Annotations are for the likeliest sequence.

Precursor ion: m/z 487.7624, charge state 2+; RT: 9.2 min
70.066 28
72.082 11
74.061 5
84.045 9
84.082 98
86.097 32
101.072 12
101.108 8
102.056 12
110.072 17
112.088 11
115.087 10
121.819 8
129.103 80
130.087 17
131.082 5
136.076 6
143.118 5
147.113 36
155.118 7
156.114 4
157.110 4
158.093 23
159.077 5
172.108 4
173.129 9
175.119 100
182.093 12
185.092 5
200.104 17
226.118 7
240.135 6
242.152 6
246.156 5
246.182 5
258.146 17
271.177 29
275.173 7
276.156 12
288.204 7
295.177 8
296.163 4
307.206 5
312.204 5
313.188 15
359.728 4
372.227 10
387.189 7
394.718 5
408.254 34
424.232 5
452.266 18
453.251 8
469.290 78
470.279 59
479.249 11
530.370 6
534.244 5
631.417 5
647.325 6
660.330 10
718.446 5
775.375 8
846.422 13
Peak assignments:
| m/z | ion |
|---|---|
| 147.113 | y1+ |
| 276.156 | y2+ |
| 534.244 | y4+ |
| 647.325 | y5+ |
| 846.422 | y7+ |
| 129.103 | y1-H2O+ |
| 130.087 | y1-NH3+ |
| 258.146 | y2-H2O+ |
| 387.189 | y3-H2O+ |
| 101.108 | a1+ |
| 479.249 | precursor-NH3++ |
| 84.045 | Imm-E-H2O |
| 84.082 | Imm-K-NH3 |
| 86.097 | Imm-L/I |
| 101.072 | Imm-Q |
| 102.056 | Imm-E |
ID: KAQIEEEK
P(correct): 0.99
Chemical formula: C41H71N11O16
Intensity explained: 36%
Bond coverage: 5 of 7
Protein's organism: Homo sapiens
Precursor neutral mass: 973.510 Da
Residues the ladder does not order: A2-Q3

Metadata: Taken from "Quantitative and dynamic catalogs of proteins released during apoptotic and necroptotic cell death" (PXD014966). Material from Homo sapiens was analysed. Sample details: treatment: vehicle (DMSO); time: 7 h; method: label-free. The enzyme used for digestion was trypsin. Fragmentation: HCD.